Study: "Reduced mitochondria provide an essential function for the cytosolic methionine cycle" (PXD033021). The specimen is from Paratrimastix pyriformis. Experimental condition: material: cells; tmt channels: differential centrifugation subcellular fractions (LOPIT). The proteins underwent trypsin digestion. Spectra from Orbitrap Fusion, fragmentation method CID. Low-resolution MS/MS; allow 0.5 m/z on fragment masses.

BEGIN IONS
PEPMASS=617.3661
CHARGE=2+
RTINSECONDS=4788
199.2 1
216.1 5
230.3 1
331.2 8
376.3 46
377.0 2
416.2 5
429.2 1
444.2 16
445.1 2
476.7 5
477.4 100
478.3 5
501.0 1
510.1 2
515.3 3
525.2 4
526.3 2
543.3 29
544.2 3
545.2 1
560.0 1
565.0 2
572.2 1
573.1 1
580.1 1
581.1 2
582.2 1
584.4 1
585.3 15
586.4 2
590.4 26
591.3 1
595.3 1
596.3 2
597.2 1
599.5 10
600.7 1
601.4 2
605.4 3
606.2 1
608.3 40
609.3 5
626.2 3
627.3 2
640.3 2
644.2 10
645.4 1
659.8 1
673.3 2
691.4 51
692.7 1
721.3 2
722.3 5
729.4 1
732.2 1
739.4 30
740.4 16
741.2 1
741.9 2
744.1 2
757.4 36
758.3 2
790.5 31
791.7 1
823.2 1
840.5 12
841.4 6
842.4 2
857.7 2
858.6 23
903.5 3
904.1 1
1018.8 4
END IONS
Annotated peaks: 216.1 is b2, 331.2 is b3, 376.3 is y1, 416.2 is a4, 444.2 is b4, 445.1 is b4+i, 477.4 is y2, 478.3 is y2+i, 515.3 is a5, 525.2 is b5-H2O, 543.3 is b5, 544.2 is b5+i, 590.4 is y3, 591.3 is y3+i, 608.3 is precursor-H2O(2+), 626.2 is b6-H2O, 691.4 is y4, 739.4 is b7-H2O, 757.4 is b7, 758.3 is b7+i, 790.5 is y5, 791.7 is y5+i, 840.5 is b8-H2O, 858.6 is b8, 903.5 is y6, 1018.8 is y7
Match: NTDIVTLTK[TMT6plex]
Posterior probability: 99%
Modifications: a TMT 6/10/11-plex tag on K9
Formula: C51[13C]4H97N12[15N]O18
Theoretical neutral mass: 1232.7179 Da
Mass error: -0.2 ppm
Share of listed intensity explained: 79%
Bond coverage: 7 of 8
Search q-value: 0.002
Precursor neutral mass: 1232.718 Da
Residues the ladder does not order: N1-T2